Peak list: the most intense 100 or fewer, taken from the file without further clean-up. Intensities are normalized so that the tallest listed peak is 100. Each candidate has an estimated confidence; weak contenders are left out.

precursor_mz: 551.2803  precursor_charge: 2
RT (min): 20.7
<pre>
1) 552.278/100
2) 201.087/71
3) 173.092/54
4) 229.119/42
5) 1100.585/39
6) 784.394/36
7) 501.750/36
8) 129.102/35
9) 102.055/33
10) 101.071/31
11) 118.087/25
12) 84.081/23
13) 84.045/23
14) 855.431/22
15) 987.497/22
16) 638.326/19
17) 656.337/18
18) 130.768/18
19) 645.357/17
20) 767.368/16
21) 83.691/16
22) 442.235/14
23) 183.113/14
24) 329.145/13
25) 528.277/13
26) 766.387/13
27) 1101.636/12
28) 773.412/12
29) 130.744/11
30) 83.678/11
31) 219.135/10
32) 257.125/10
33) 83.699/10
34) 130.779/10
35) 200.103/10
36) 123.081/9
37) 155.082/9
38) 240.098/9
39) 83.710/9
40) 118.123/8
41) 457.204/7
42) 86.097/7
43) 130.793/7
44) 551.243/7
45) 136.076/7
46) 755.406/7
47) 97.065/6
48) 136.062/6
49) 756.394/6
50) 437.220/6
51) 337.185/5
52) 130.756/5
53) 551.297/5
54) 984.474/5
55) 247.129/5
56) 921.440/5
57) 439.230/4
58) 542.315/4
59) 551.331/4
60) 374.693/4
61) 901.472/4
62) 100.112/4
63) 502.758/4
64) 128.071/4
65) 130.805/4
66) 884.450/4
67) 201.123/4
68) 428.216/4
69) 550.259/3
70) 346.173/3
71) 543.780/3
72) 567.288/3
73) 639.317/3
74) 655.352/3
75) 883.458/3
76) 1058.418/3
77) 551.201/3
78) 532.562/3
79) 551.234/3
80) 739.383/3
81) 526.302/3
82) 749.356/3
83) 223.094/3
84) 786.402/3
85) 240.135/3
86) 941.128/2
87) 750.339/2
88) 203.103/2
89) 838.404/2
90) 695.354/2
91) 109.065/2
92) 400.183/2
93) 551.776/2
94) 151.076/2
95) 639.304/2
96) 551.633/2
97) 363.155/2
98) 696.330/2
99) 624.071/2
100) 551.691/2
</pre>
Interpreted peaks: 118.087 is y1; 247.129 is y2; 645.357 is y6; 773.412 is y7; 901.472 is y8; 201.087 is b2; 329.145 is b3; 457.204 is b4; 656.337 is b6; 784.394 is b7; 855.431 is b8; 428.216 is b8^2+; 984.474 is b9; 229.119 is y2-18; 755.406 is y7-18; 756.394 is y7-17; 883.458 is y8-18; 884.450 is y8-17; 442.235 is y8-18^2+; 567.288 is b5-18; 638.326 is b6-18; 639.304 is b6-17; 766.387 is b7-18; 767.368 is b7-17; 838.404 is b8-17; 173.092 is a2; 200.103 is int AQ; 257.125 is int QQ; 400.183 is int AQAE; 84.045 is imm E-18; 84.081 is imm K-17; 101.071 is imm Q; 102.055 is imm E
What it could be:
1. AEQQKAQAEV | confident, 99%
Elemental formula: C45H76N14O18
Calculated mass: 1100.5462 Da
Mass error: -0.1 ppm
Intensity explained: 49%
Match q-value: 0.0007
Organism: Homo sapiens
Observed mass: 1100.546 Da
Order not fixed by the main ion series: A1-E2, K5-A6

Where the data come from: Sample: Homo sapiens. Recorded for this sample: material: lung tumor tissue; clinical group: non-small cell lung carcinoma; extract: MHC class I immunoprecipitation (W6/32), eluted peptides. The peptides were measured without protease digestion. Spectra were acquired on orbitrap.